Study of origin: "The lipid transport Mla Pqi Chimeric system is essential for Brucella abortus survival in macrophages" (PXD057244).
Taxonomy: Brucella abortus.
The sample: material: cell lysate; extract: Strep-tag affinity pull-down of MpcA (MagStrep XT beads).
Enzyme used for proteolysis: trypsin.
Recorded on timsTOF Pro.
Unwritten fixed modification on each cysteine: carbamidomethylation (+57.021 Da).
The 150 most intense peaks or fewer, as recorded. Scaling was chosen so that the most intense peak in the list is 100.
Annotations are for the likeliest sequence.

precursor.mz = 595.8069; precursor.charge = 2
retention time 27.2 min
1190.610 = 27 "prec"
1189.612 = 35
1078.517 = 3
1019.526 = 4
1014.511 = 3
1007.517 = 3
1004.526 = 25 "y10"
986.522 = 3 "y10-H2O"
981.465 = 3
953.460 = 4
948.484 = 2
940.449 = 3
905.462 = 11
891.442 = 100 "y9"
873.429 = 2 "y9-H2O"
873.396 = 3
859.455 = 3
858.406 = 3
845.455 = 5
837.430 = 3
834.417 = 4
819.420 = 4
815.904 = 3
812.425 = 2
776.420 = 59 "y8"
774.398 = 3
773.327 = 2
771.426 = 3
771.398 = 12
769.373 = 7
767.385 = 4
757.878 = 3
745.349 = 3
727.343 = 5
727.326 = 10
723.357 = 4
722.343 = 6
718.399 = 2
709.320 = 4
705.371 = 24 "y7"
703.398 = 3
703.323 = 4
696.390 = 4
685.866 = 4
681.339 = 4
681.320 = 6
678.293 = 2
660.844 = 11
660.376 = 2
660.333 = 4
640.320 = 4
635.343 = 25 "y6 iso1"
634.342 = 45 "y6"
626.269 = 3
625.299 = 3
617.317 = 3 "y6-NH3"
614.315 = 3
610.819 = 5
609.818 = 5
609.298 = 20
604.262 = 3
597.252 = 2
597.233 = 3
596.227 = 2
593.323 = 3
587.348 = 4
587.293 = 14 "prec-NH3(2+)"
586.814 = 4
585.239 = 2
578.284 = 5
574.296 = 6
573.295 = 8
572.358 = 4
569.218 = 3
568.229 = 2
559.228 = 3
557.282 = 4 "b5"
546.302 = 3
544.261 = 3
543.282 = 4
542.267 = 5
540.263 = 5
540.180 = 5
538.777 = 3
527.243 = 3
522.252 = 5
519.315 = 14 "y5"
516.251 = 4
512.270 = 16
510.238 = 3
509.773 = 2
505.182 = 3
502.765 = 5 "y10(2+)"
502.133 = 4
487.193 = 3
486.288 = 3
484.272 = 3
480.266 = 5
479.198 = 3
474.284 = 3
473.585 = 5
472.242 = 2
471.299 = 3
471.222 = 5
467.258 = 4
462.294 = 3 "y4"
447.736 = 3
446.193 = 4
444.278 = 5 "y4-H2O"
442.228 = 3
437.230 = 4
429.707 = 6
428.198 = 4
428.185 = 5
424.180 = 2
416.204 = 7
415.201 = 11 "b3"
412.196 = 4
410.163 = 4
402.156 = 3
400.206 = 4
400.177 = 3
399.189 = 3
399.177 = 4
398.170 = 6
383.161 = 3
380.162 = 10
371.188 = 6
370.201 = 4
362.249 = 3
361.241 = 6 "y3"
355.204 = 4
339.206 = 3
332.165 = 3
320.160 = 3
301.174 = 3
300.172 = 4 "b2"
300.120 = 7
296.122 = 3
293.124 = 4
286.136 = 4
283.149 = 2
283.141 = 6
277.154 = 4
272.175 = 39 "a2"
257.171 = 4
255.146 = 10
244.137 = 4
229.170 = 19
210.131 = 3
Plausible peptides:
* WIDAADGTTIK (confidence 99%)
PTMs: none
Backbone bonds with an ion: 8 of 10
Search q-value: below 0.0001
From protein: GabD, succinate-semialdehyde dehydrogenase (gabD, Q57BN6)
Residues: 20-30
Organism: Brucella abortus
Likely also present: IPSDVAFAESR/2 at m/z 596.30, with 512.270 b5, 609.298 y5, 981.465 y9, 1078.517 y10